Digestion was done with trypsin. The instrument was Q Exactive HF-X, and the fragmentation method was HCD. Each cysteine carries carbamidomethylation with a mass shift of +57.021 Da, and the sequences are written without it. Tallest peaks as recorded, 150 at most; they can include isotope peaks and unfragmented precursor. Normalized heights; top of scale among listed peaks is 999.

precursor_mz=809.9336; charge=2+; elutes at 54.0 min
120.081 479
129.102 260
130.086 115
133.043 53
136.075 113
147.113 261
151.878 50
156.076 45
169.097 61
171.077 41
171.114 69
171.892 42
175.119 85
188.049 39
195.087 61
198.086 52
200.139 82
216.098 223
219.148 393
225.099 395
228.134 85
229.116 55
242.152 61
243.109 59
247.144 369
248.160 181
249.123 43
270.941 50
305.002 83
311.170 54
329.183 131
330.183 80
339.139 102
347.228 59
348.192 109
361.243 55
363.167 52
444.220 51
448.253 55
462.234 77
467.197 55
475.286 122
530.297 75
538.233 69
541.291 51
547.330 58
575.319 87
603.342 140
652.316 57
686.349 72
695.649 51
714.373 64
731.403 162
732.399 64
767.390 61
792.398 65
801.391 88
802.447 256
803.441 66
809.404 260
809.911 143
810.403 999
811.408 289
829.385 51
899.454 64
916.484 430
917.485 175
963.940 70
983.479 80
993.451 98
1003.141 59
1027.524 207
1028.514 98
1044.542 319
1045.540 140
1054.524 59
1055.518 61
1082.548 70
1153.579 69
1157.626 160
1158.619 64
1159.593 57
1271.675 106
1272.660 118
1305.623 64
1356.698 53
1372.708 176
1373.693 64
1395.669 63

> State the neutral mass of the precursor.
The neutral mass is 1617.853 Da, from (m/z − 1.00728) × 2.

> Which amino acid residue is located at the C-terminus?
Residue: lysine (K).

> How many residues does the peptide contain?
Residue count: 14.

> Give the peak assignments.
120.081 is imm F, 129.102 is y1-H2O, 130.086 is y1-NH3, 147.113 is y1, 198.086 is int TN-H2O, 200.139 is int NL-CO, 216.098 is int TN, 219.148 is a2, 228.134 is int NL, 242.152 is int LQ, 243.109 is int QN, 247.144 is b2, 248.160 is y2, 249.123 is int FT, 311.170 is int TNL-H2O, 329.183 is int TNL, 348.192 is b3, 361.243 is y3, 363.167 is int FTN, 444.220 is b4-H2O, 462.234 is b4, 475.286 is y4, 575.319 is b5, 603.342 is y5, 686.349 is b6-NH3, 714.373 is y6-NH3, 731.403 is y6, 802.447 is y7, 899.454 is y8-NH3, 916.484 is y8, 917.485 is y8 M+1, 1027.524 is y9-NH3, 1044.542 is y9, 1045.540 is y9 M+1, 1157.626 is y10, 1158.619 is y10 M+1, 1271.675 is y11, 1372.708 is y12

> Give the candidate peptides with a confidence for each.
VFTNLQNAQQNLTK [99%]

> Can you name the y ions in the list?
y1, y2, y3, y4, y5, y6, y7, y8, y9, y10, y11 and y12.

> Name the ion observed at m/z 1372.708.
The ion at m/z 1372.708 is y12, corresponding to the last 12 residues (TNLQNAQQNLTK), charge 1+.

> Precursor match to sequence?
Since the calculated m/z is 809.9310, the error works out to +3.2 ppm.

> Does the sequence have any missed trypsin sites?
The peptide contains none.